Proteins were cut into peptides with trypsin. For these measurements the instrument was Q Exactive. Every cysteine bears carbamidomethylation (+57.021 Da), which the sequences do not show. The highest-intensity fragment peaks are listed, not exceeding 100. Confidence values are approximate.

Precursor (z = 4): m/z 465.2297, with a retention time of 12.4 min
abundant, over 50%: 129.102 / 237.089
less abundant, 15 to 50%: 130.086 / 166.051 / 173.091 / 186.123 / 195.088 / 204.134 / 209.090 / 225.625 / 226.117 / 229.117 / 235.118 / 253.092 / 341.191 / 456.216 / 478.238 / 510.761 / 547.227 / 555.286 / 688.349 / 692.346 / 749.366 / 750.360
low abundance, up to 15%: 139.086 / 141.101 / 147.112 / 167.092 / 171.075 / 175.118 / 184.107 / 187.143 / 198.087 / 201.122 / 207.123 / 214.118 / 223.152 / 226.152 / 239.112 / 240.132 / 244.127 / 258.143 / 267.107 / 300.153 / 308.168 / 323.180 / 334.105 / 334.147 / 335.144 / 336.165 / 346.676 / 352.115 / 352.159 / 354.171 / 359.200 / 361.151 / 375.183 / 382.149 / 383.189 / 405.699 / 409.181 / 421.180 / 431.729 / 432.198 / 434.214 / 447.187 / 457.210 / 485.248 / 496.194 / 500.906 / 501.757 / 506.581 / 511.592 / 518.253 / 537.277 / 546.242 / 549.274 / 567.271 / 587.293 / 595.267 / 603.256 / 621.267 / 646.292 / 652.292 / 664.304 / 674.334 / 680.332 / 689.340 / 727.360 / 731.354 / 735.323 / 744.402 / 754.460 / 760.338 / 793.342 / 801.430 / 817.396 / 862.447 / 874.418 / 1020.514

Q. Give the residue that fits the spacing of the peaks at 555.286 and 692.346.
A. It works out to 137.060, which fits histidine (H) (residue mass 137.059).

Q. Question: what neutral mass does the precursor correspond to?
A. Using (m/z − 1.00728) × 4, the mass is 1856.890 Da.

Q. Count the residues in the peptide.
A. 17 residues long.

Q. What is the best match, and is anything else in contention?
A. DKPHM(ox)NVGTIGHVDHGK (99%)

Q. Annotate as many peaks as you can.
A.
129.102  y1-H2O
555.286  y5
341.191  y3
749.366  y7
456.216  y4
226.117  b2-H2O
510.761  y10++
750.360  b14-H2O++
478.238  b4
692.346  y6
204.134  y2
186.123  y2-H2O
130.086  y1-NH3
346.676  y6++
409.181  int(GHVD)
352.159  int(HVD)
147.112  y1
731.354  y7-H2O
1020.514  y10
501.757  y10-H2O++
862.447  y8
375.183  y7++
496.194  int(PHM(ox)N)
258.143  int(VGT)
244.127  b2
506.581  b14+++
240.132  int(VGT-H2O)
323.180  y3-H2O
431.729  y8++
537.277  y5-H2O
382.149  int(PHM(ox))
308.168  int(IGH)
674.334  y6-H2O
361.151  b6-H2O++